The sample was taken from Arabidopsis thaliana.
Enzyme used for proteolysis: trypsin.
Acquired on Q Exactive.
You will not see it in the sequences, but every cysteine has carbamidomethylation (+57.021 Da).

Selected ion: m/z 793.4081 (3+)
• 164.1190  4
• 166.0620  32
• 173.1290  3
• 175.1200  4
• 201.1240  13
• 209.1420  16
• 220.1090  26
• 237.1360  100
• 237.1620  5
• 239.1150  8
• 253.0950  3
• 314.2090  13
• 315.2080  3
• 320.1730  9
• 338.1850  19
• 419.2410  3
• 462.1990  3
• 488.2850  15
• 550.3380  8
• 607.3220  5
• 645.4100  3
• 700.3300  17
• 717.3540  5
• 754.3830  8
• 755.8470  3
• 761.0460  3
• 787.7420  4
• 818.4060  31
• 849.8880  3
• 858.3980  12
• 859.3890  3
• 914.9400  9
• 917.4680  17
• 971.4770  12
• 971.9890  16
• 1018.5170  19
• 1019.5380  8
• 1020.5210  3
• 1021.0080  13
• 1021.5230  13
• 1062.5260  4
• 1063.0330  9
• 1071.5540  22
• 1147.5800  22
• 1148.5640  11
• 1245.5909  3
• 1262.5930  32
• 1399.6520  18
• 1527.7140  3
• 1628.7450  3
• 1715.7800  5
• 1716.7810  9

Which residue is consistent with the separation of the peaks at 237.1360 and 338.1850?
The observed gap, 101.0490, agrees with the residue mass of threonine (T), 101.0477.

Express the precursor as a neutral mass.
2377.202 Da [(m/z − 1.00728) × 3].

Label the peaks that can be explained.
b_2 (237.1360), y_11 (1262.5930), y_7 (818.4060), y_10 (1147.5800), y_19++ (1071.5540), y_9 (1018.5170), b_3 (338.1850), y_12 (1399.6520), y_8 (917.4680), y_12++ (700.3300), a_2 (209.1420), y_4 (488.2850), internal-TVL (314.2090), internal-TV (201.1240), y_18++ (1021.0080), y_15++ (858.3980), y_17++ (971.4770), y_19-NH3++ (1063.0330), b_3-H2O (320.1730), y_16++ (914.9400), y_15 13C (1716.7810), b_5 (550.3380), internal-HT (239.1150), y_6 (717.3540), y_15 (1715.7800), b_11-H2O++ (607.3220), y_19-H2O++ (1062.5260), y_1 (175.1200), precursor-NH3+++ (787.7420), internal-TV-CO (173.1290), b_6-H2O (645.4100), y_13 (1527.7140), y_14 (1628.7450), y_15-NH3++ (849.8880), b_4-H2O (419.2410), y_13-NH3++ (755.8470), internal-HD (253.0950)

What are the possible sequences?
{"VHTVLISTQHDETVTNDEIAR": "secure"}

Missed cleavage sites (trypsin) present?
None present.